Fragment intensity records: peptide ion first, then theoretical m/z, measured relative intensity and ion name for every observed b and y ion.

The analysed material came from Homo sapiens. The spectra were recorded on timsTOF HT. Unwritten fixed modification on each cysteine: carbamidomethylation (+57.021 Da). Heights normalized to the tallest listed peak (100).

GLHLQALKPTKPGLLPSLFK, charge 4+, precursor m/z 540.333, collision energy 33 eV
294.181 60 y2
308.172 100 b3
407.265 57 y3
421.256 71 b4
549.314 99 b5
550.347 80 y10++
591.350 93 y5
594.367 59 b11++
620.352 80 b6
704.434 70 y6
733.436 51 b7
784.488 66 b15++
817.518 26 y7
861.531 97 b8
874.540 43 y8
958.583 78 b9
971.592 37 y9

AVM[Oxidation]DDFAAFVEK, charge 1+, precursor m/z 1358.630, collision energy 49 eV
375.224 62 y3
433.175 63 b4
522.292 33 y4
593.329 58 y5
664.366 72 y6
695.271 100 b6
766.308 63 b7
811.435 86 y7
837.345 46 b8
926.462 95 y8
984.413 63 b9
1083.482 39 b10

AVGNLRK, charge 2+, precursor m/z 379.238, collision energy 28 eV
228.134 1 b3
303.214 2 y2
342.177 1 b4
416.298 6 y3
455.261 1 b5
530.341 8 y4
587.362 100 y5
611.362 1 b6
686.431 11 y6

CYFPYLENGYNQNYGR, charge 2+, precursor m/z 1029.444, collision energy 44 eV
232.140 31 y2
324.101 60 b2
395.204 35 y3
471.170 100 b3
509.247 26 y4
568.222 33 b4
637.305 30 y5
731.286 31 b5
751.348 26 y6
844.370 41 b6
914.411 26 y7
971.433 42 y8
973.412 48 b7
1085.476 23 y9
1087.455 43 b8
1214.518 41 y10
1307.540 18 b10
1327.603 23 y11
1490.666 25 y12
1587.719 58 y13

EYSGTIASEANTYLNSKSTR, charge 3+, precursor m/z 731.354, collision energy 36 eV
293.113 58 b2
484.762 45 y8++
491.294 34 y4
535.285 40 y9++
538.214 56 b5
578.326 39 y5
592.307 42 y10++
627.826 28 y11++
651.298 17 b6
692.347 56 y12++
692.369 42 y6
735.863 59 y13++
771.381 59 y14++
805.453 38 y7
827.923 81 y15++
878.447 35 y16++
906.958 53 y17++
915.431 49 b17++
950.474 100 y18++
968.516 26 y8
1009.447 41 b10
1069.564 43 y9
1183.607 26 y10
1383.686 25 y12

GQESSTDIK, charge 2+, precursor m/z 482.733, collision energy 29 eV
260.197 60 y2
315.130 76 b3
375.224 47 y3
476.271 20 y4
563.304 36 y5
650.336 60 y6
779.378 100 y7